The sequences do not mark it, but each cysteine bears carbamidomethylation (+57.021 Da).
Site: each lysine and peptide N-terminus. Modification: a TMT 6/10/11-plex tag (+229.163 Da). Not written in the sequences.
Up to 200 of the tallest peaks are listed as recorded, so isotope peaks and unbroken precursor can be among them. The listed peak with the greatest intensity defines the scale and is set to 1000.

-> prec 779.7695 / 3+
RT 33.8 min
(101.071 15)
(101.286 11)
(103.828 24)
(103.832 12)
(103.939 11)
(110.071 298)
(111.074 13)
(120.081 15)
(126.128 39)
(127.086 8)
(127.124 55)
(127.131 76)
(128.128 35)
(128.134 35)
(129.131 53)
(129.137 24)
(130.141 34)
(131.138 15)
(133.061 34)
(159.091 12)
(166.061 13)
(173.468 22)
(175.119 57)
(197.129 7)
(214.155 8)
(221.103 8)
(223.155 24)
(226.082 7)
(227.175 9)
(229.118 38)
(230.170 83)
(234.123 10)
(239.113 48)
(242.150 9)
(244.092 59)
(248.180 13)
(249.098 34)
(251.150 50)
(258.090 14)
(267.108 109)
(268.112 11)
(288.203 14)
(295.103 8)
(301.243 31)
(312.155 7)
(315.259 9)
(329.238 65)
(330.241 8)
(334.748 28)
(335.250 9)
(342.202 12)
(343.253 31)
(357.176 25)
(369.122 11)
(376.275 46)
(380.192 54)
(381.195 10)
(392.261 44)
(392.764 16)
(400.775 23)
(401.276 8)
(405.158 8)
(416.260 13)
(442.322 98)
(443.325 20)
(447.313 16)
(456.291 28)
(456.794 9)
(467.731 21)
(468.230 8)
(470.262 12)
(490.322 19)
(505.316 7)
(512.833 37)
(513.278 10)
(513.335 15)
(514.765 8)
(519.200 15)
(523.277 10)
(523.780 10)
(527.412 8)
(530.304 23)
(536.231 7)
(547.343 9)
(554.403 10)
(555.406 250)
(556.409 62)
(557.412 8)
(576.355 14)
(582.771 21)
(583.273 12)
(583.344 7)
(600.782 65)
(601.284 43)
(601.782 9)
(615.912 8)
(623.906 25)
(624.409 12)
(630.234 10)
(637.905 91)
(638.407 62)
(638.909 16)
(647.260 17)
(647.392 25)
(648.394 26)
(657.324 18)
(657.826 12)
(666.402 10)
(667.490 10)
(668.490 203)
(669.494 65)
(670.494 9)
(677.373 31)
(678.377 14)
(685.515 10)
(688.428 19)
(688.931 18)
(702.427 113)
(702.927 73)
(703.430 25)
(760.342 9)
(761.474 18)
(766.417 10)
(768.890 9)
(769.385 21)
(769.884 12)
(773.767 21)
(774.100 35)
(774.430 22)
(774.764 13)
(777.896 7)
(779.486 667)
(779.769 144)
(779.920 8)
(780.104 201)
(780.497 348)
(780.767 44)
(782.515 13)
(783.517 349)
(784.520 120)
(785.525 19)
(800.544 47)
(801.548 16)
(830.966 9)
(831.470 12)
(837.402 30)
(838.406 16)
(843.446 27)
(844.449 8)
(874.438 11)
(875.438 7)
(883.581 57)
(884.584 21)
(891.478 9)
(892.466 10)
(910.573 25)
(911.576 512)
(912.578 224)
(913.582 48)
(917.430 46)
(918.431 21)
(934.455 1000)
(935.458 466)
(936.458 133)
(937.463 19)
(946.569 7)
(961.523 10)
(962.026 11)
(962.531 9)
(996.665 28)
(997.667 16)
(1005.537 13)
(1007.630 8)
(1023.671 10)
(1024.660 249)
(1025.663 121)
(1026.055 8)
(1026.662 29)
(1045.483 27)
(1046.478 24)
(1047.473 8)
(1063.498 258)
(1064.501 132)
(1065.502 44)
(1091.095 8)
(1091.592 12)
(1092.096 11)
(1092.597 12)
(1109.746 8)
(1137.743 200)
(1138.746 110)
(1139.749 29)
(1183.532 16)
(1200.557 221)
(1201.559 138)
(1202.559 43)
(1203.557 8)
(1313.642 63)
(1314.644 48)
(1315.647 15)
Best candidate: VLLLDQILHEPCFNQLR - secure, 99%
Chemical formula: C103[13C]4H174N27[15N]O28S; Theoretical neutral mass: 2336.2878 Da; Matched intensity: 79%; Bonds covered: 16 of 16; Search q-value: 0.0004; Order taken from the database: none
Explained peaks:
m/z 175.119: y1 +R
m/z 288.203: y2 +L
m/z 416.260: y3 +Q
m/z 530.304: y4 +N
m/z 677.373: y5 +F
m/z 837.402: y6 +C
m/z 934.455: y7 +P
m/z 467.731: y7++
m/z 1063.498: y8 +E
m/z 1200.557: y9 +H
m/z 600.782: y9++
m/z 1313.642: y10 +L
m/z 657.324: y10++
m/z 777.896: y12++ +QI
m/z 329.238: b1 +V
m/z 442.322: b2 +L
m/z 555.406: b3 +L
m/z 668.490: b4 +L
m/z 783.517: b5 +D
m/z 911.576: b6 +Q
m/z 1024.660: b7 +I
m/z 1137.743: b8 +L
m/z 637.905: b9++ +H
m/z 702.427: b10++ +E
m/z 830.966: b12++ +PC
m/z 961.523: b14++ +FN
m/z 513.278: y4-NH3
m/z 917.430: y7-NH3
m/z 1045.483: y8-H2O
m/z 1183.532: y9-NH3
m/z 768.890: y12-H2O++
m/z 769.385: y12-NH3++
m/z 1007.630: b7-NH3
m/z 301.243: a1
m/z 527.412: a3
m/z 883.581: a6
m/z 996.665: a7
m/z 1109.746: a8
m/z 773.767: precursor-H2O+++
m/z 774.100: precursor-NH3+++
m/z 779.769: precursor+++
m/z 214.155: internal QI-CO
m/z 223.155: internal LH-CO
m/z 227.175: internal LL
m/z 229.118: internal LD
m/z 239.113: internal HE-CO
m/z 242.150: internal QI
m/z 244.092: internal DQ
m/z 249.098: internal HE-H2O
m/z 251.150: internal LH
m/z 258.090: internal PC
m/z 267.108: internal HE
m/z 342.202: internal LLD
m/z 357.176: internal LDQ
m/z 380.192: internal LHE
m/z 405.158: internal PCF
m/z 470.262: internal LLDQ
m/z 519.200: internal PCFN
m/z 647.260: internal PCFNQ
m/z 760.342: internal PCFNQL
m/z 101.071: Q immonium
m/z 110.071: H immonium
m/z 120.081: F immonium
m/z 230.170: tag ion
m/z 126.128: tag reporter
m/z 127.124: tag reporter
m/z 127.131: tag reporter
m/z 128.128: tag reporter
m/z 128.134: tag reporter
m/z 129.131: tag reporter
m/z 129.137: tag reporter
m/z 130.141: tag reporter
m/z 131.138: tag reporter
m/z 111.074: H immonium iso1
m/z 268.112: internal HE iso1
m/z 330.241: b1 iso1
m/z 381.195: internal LHE iso1
m/z 443.325: b2 iso1
m/z 468.230: y7++ iso1
m/z 556.409: b3 iso1
m/z 557.412: b3 iso2
m/z 601.284: y9++ iso1
m/z 601.782: y9++ iso2
m/z 638.407: b9++ iso1
m/z 638.909: b9++ iso2
m/z 657.826: y10++ iso1
m/z 669.494: b4 iso1
m/z 670.494: b4 iso2
m/z 678.377: y5 iso1
m/z 702.927: b10++ iso1
m/z 703.430: b10++ iso2
m/z 769.884: y12-NH3++ iso1
m/z 774.430: precursor-NH3+++ iso1
m/z 774.764: precursor-NH3+++ iso2
m/z 780.104: precursor+++ iso1
m/z 784.520: b5 iso1
m/z 785.525: b5 iso2
m/z 831.470: b12++ iso1
m/z 838.406: y6 iso1
m/z 884.584: a6 iso1
m/z 912.578: b6 iso1
m/z 913.582: b6 iso2
m/z 918.431: y7-NH3 iso1
m/z 935.458: y7 iso1
m/z 936.458: y7 iso2
m/z 937.463: y7 iso3
m/z 962.026: b14++ iso1
m/z 962.531: b14++ iso2
m/z 997.667: a7 iso1
m/z 1025.663: b7 iso1
m/z 1026.662: b7 iso2
m/z 1046.478: y8-H2O iso1
m/z 1047.473: y8-H2O iso2
m/z 1064.501: y8 iso1
m/z 1065.502: y8 iso2
m/z 1138.746: b8 iso1
m/z 1139.749: b8 iso2
m/z 1201.559: y9 iso1
m/z 1202.559: y9 iso2
m/z 1203.557: y9 iso3
m/z 1314.644: y10 iso1
m/z 1315.647: y10 iso2

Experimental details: Source species: Thermochaetoides thermophila. The sample: strain: CGMCC 3.17990; material: mycelium; medium: CCM medium; time: 3 days growth; temperature: 30, 50 and 55 °C mixed in one TMT set; fraction: 2. Digested with trypsin. MS2 spectra: HCD, acquired on Q Exactive Plus.